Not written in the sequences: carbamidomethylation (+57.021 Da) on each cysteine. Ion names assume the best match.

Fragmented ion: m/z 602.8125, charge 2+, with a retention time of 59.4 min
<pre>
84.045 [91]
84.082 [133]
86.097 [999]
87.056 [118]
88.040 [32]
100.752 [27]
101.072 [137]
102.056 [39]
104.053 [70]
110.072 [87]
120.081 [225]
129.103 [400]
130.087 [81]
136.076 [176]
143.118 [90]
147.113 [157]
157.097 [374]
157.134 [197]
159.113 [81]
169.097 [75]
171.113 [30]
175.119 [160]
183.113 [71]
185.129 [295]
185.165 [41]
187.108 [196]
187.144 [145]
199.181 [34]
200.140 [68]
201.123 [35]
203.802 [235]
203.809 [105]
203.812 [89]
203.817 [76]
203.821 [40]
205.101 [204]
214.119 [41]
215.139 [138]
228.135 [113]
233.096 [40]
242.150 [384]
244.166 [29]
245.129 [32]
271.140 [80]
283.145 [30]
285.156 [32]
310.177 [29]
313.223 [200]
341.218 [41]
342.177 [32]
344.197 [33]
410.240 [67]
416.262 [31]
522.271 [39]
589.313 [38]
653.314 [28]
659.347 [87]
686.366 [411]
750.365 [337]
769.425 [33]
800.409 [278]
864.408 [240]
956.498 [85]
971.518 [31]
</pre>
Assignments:
- y_1 +R, 175.119
- y_4 +SLM[+15.9949], 522.271
- y_5 +M, 653.314
- y_6 +P, 750.365
- y_7 +N, 864.408
- b_2 +LA, 185.129
- b_3 +G, 242.150
- b_4 +V, 341.218
- y_5-64, 589.313
- y_6-64, 686.366
- y_7-64, 800.409
- y_9-64, 956.498
- a_2, 157.134
- a_4, 313.223
- internal AGV, 228.135
- internal GVN, 271.140
- internal AGVN, 342.177
- imm. L/I, 86.097
- imm. N, 87.056
- imm. M, 104.053
Sequence: LAGVNPMSLM[+15.9949]R - 0.95 or LAGVNPM[+15.9949]SLMR - 0.05
Modifications: oxidation on M10
Error: +0.0 ppm
Backbone bonds with an ion: 7 of 10
Order not fixed by the main ion series: L1-A2, S8-M10

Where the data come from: Digestion enzyme: trypsin. Instrument: Q Exactive.